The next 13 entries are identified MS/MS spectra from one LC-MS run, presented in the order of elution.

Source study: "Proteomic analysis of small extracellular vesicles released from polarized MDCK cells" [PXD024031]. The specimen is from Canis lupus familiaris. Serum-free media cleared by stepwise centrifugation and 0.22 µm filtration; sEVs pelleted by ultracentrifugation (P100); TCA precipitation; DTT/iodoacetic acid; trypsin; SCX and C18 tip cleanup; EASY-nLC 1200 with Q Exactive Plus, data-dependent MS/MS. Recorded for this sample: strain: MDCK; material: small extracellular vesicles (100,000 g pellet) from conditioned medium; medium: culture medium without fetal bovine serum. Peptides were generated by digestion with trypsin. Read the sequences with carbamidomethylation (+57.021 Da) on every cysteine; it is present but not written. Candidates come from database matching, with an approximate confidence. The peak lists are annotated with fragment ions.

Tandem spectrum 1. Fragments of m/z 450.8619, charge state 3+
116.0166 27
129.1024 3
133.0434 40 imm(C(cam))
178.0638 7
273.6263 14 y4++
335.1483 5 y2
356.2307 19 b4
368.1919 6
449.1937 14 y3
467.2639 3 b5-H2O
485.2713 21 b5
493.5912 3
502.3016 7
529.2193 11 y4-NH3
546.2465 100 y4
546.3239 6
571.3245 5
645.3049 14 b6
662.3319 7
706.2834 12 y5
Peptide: KGAVECCPNCR - 0.99
Molecular formula: C51H87N19O18S3
Monoisotopic mass: 1349.5639 Da
Mass error: +0.0 ppm
Precursor neutral mass: 1349.564 Da
Order not shown by the fragments: K1-V4, C10-R11

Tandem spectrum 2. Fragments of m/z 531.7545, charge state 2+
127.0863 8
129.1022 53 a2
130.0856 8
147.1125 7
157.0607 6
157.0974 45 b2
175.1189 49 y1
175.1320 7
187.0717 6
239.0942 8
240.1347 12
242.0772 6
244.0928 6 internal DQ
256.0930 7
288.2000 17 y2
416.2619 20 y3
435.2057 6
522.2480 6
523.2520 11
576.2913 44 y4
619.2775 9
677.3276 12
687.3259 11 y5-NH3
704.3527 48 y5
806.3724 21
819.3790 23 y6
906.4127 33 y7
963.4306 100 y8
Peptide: VGSDQCQLR - 0.99
Molecular formula: C41H71N15O16S
Monoisotopic mass: 1061.4924 Da
Mass error: +1.9 ppm
Precursor neutral mass: 1061.494 Da
Order not shown by the fragments: none

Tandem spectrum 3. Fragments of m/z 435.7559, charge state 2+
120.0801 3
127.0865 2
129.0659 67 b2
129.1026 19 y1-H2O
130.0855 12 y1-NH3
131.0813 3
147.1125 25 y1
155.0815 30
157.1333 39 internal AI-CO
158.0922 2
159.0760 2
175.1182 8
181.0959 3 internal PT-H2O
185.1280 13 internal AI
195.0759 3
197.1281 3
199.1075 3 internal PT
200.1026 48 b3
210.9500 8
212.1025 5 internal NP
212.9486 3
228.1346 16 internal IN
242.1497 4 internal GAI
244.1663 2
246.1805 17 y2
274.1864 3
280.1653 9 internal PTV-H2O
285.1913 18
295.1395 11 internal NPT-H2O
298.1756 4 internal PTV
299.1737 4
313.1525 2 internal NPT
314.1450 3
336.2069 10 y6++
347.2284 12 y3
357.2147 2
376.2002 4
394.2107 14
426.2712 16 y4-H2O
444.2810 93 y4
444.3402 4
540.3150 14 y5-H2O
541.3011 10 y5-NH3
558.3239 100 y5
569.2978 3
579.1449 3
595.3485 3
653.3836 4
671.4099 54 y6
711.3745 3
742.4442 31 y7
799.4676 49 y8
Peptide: AGAINPTVK - 0.99
Molecular formula: C38H67N11O12
Monoisotopic mass: 869.4971 Da
Mass error: +0.2 ppm
Protein: Dipeptidyl peptidase 4 (DPP4, A0A8C0NCU9)
Precursor neutral mass: 869.497 Da
Order not shown by the fragments: none

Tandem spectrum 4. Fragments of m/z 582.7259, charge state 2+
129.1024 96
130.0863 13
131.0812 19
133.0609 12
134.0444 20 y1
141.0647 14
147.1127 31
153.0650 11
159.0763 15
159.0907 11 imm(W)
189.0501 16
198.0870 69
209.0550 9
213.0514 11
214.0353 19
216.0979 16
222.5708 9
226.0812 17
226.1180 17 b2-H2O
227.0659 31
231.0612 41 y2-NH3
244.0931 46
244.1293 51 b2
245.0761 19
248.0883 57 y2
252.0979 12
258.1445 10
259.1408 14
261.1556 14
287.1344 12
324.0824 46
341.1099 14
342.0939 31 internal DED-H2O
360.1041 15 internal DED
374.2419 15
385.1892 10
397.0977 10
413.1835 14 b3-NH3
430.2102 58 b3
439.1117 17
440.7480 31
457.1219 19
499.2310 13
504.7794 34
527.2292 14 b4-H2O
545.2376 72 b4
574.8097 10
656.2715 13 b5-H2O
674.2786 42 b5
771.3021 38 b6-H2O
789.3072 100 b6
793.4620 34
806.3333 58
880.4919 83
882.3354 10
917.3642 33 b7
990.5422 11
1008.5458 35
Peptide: KDWDEDQND - 0.99
Molecular formula: C47H65N13O22
Monoisotopic mass: 1163.4367 Da
Mass error: +0.5 ppm
Precursor neutral mass: 1163.437 Da
Order not shown by the fragments: K1-D2

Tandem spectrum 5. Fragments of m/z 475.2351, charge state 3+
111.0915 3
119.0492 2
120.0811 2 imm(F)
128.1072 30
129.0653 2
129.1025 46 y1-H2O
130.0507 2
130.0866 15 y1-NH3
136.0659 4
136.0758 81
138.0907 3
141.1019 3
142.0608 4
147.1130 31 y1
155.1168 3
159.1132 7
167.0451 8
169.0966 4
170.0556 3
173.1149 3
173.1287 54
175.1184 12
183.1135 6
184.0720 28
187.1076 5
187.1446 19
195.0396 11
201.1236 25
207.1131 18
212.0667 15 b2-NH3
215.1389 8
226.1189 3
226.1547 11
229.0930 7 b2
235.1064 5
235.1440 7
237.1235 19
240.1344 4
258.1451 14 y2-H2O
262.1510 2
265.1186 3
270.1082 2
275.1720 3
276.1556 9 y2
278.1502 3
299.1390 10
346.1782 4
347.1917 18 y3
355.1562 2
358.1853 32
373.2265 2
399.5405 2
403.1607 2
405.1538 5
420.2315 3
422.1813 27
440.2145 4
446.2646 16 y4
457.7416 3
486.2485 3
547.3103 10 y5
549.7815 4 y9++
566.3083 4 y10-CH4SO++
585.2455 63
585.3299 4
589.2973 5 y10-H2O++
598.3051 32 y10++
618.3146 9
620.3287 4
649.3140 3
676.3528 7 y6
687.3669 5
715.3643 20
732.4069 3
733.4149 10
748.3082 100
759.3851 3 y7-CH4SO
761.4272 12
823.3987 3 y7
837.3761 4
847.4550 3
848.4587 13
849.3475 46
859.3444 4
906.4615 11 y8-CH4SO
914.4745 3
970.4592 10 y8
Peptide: NNPKFM(ox)ETVAEK - 0.99
Molecular formula: C61H98N16O21S
Monoisotopic mass: 1422.6813 Da
Mass error: +1.5 ppm
Protein: Clusterin (CLU, P25473)
Precursor neutral mass: 1422.683 Da
Order not shown by the fragments: none

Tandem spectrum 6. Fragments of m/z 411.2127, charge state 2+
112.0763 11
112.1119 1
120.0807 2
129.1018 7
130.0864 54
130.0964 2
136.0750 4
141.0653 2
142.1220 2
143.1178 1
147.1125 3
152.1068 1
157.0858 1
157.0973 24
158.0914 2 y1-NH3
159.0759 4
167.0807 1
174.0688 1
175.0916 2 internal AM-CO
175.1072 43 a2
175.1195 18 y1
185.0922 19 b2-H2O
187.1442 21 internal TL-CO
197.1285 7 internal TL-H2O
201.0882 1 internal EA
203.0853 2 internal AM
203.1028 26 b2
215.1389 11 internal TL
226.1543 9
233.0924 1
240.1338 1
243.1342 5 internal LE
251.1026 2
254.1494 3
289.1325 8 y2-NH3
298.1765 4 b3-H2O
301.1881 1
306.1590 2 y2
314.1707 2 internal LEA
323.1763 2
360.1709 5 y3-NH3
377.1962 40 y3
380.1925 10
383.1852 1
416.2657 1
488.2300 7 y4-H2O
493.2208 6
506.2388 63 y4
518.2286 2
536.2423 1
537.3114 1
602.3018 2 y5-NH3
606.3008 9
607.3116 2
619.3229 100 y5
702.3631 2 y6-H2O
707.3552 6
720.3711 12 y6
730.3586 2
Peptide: TTLEAMR - 0.99
Molecular formula: C33H60N10O12S
Monoisotopic mass: 820.4113 Da
Mass error: -0.5 ppm
Precursor neutral mass: 820.411 Da
Order not shown by the fragments: none

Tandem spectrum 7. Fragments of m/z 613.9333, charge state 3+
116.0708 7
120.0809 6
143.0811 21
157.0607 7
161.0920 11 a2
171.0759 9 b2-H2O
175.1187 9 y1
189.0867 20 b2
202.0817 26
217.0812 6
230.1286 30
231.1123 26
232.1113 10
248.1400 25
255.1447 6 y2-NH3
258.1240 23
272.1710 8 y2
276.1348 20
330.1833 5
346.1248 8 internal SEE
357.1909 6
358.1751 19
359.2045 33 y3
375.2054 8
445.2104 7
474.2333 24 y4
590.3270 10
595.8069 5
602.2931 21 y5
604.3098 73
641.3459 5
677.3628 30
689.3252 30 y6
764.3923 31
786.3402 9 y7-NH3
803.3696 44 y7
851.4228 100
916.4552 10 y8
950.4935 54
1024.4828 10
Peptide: STSSDTSEELNSQDSPR - 0.99
Molecular formula: C70H114N22O36
Monoisotopic mass: 1838.7766 Da
Mass error: +0.8 ppm
Precursor neutral mass: 1838.778 Da
Order not shown by the fragments: S1-T2, S3-E9

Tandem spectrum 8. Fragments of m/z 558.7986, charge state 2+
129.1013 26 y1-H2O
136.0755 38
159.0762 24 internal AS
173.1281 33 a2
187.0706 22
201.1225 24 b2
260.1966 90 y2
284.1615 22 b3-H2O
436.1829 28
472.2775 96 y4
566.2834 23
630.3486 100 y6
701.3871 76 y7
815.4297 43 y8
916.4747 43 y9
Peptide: LSTNASAPDLK - 0.99
Molecular formula: C47H81N13O18
Monoisotopic mass: 1115.5823 Da
Mass error: +0.4 ppm
Protein: Microtubule-associated protein (MAP4, A0A8C0P3H4)
Precursor neutral mass: 1115.583 Da
Order not shown by the fragments: L1-S2, S6-A7, P8-D9, L10-K11

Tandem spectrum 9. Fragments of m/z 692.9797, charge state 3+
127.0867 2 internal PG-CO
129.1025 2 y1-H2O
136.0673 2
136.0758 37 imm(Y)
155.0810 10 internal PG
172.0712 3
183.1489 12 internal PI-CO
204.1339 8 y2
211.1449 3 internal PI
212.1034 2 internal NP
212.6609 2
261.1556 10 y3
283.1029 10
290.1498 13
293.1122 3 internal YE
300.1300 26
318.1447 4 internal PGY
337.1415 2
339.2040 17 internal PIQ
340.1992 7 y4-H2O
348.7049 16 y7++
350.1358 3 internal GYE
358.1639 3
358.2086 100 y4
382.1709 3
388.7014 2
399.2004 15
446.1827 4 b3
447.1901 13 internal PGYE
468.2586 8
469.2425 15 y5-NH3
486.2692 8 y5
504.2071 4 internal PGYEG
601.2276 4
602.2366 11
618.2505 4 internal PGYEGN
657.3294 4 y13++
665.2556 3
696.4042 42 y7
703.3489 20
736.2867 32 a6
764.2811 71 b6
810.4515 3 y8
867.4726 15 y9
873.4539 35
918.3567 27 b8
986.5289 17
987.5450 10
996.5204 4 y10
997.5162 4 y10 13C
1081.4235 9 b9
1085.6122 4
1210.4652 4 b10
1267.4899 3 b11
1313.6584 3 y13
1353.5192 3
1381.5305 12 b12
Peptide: RCESCAPGYEGNPIQPGGK - 0.99
Molecular formula: C85H133N27O30S2
Monoisotopic mass: 2075.9153 Da
Mass error: +0.9 ppm
Precursor neutral mass: 2075.917 Da
Order not shown by the fragments: R1-E3, S4-A6, P7-G8, P13-I14, G18-K19
Probable co-eluting peptide: NGQVIGIGAGQQSR/2 at m/z 692.87, with b2 (172.0712), b3 (300.1300), b4 (399.2004), y7 (703.3489), y9 (873.4539), y11 (1085.6122)

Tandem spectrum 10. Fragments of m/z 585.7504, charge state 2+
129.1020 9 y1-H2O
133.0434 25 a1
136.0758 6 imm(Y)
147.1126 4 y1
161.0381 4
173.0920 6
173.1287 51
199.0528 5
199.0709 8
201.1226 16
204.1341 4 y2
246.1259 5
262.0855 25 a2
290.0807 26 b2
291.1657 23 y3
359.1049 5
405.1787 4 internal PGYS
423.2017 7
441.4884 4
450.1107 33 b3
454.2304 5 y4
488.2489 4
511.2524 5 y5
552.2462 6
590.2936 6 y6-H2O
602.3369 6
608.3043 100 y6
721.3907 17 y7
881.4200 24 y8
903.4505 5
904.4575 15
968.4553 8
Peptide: CECLPGYSGK - 0.99
Molecular formula: C48H75N13O17S2
Monoisotopic mass: 1169.4845 Da
Mass error: +1.5 ppm
Precursor neutral mass: 1169.486 Da
Order not shown by the fragments: C1-E2

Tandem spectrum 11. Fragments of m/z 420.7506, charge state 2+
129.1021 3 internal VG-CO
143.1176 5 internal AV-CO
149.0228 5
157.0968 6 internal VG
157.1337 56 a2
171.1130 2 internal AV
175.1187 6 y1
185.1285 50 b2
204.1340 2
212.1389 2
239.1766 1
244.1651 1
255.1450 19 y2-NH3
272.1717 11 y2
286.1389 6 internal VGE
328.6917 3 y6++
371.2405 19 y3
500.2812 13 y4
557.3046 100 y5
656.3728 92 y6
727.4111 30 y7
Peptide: LAVGEVPR - 0.99
Molecular formula: C37H65N11O11
Monoisotopic mass: 839.4865 Da
Mass error: +0.2 ppm
Protein: transketolase (TKT, A0A8P0P403)
Precursor neutral mass: 839.487 Da
Order not shown by the fragments: none

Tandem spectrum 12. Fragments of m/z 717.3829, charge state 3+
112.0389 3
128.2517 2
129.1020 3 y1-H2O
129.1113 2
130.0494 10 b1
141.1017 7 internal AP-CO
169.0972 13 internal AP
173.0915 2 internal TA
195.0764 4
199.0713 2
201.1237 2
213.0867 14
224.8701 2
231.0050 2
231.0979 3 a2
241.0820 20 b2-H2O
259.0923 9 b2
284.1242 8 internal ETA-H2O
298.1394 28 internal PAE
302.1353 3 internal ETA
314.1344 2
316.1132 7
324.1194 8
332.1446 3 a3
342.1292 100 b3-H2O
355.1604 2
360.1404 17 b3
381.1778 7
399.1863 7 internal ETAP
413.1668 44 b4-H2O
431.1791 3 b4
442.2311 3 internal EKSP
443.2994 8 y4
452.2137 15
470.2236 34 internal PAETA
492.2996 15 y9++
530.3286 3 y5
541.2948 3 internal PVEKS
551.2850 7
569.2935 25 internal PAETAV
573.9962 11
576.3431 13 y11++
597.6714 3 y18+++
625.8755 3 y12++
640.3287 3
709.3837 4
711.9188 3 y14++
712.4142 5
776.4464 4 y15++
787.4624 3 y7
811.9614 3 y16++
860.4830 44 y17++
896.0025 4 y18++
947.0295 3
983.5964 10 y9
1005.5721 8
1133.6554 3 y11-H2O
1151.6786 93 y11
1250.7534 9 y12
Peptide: (ac)-SETAPAETAVPAPVEKSPAKK - 0.99
Molecular formula: C94H156N24O33
Monoisotopic mass: 2149.1267 Da
Mass error: +0.1 ppm
Protein: H1.5 linker histone, cluster member (H1-5, A0A8C0P557)
Precursor neutral mass: 2149.127 Da
Order not shown by the fragments: T8-A9, P11-A12, P13-V14, E15-K16, P18-K21

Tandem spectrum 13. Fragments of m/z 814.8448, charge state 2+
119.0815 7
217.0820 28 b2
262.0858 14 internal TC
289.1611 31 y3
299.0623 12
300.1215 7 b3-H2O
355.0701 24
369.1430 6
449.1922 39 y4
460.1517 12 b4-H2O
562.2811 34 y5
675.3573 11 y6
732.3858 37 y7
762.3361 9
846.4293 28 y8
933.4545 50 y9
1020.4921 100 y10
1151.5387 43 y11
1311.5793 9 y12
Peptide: TDTCMSSNGLLCGGR - 0.99
Molecular formula: C61H105N21O25S3
Monoisotopic mass: 1627.6753 Da
Mass error: -0.1 ppm
Precursor neutral mass: 1627.675 Da
Order not shown by the fragments: T1-D2, G13-R15